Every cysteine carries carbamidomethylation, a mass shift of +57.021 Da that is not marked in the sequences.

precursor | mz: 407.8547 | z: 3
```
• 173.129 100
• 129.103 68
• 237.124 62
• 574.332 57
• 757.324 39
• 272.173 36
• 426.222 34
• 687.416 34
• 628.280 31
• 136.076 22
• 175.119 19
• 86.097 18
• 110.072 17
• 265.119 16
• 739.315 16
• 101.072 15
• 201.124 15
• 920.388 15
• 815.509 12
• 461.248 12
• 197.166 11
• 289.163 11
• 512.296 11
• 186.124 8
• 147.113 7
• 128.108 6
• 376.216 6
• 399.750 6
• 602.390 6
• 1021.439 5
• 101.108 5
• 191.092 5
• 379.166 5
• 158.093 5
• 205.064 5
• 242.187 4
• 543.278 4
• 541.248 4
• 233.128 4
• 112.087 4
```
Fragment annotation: imm(H) = 110.072 | imm(R-NH3) = 112.087 | imm(Y) = 136.076 | y1-NH3 = 158.093 | a2 = 173.129 | y1 = 175.119 | b2 = 201.124 | internal TY-CO = 237.124 | internal TY = 265.119 | y3 = 289.163 | y7^2+ = 379.166 | y4 = 426.222 | y5 = 541.248 | y6 = 628.280 | y7-H2O = 739.315 | y7 = 757.324 | y8 = 920.388 | y9 = 1021.439
Top candidate: TVTYESDHGGR
Conf.: 99%
Mods: none
Theoretical neutral mass: 1220.5422 Da
Error: +0.1 ppm
Protein match: Peptide chain release factor 1 (SRIMR7_36285, A0ABY3ZBE1)
Organism: Streptomyces rimosus
Observed mass: 1220.542 Da
Order not fixed by the main ion series: T1-V2

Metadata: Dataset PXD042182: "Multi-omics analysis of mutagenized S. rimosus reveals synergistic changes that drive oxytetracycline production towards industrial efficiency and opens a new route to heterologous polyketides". The sample derives from Streptomyces rimosus subsp. rimosus. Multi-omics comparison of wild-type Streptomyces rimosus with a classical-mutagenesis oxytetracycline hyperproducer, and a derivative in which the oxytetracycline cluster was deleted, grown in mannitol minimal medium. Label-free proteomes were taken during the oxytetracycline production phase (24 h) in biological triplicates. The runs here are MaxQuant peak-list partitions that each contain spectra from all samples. The sample: material: cells. Enzymatic digestion was performed using trypsin. Instrument of acquisition: Q Exactive HF. Fragments with a clear isotope pattern were recalculated as singly charged ions.